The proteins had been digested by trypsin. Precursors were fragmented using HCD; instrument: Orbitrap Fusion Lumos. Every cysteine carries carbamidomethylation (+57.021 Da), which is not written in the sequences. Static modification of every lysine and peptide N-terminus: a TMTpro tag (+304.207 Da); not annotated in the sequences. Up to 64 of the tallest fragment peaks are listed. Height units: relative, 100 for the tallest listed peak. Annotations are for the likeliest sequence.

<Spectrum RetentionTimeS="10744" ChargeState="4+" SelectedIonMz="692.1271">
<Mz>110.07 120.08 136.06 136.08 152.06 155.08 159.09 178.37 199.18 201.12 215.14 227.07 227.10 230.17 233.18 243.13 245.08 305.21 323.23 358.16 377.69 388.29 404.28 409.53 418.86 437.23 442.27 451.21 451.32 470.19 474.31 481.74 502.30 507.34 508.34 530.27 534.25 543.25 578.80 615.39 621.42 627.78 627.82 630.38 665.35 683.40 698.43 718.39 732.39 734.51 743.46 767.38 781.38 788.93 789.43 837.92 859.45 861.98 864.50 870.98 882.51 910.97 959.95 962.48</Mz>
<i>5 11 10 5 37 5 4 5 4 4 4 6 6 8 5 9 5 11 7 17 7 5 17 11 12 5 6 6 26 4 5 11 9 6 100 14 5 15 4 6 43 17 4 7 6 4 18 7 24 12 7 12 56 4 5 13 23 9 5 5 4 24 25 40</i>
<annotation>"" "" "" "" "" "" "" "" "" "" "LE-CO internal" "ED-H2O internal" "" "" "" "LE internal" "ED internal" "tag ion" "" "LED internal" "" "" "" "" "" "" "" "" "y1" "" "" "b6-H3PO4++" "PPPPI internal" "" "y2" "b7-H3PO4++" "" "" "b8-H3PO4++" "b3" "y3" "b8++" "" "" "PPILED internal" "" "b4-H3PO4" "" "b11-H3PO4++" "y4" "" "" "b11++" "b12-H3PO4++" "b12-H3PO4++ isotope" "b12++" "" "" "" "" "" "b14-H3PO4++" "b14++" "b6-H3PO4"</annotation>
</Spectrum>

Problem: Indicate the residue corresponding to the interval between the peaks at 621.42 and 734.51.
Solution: Gap of 113.09 observed, consistent with residue mass 113.08 for leucine or isoleucine (L/I).

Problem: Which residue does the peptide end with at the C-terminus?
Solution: Residue: lysine (K).

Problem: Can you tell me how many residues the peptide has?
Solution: Residues: 19.

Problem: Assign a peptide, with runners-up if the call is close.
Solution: GPRT[Phospho]PS[Phospho]PPPPILEDIILGK
Estimated probability: 0.99

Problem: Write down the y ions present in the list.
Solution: y1, y2, y3 and y4.

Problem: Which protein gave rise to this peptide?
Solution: Zinc finger CCCH domain-containing protein 13 (Zc3h13, E9Q784), residues 260 to 278.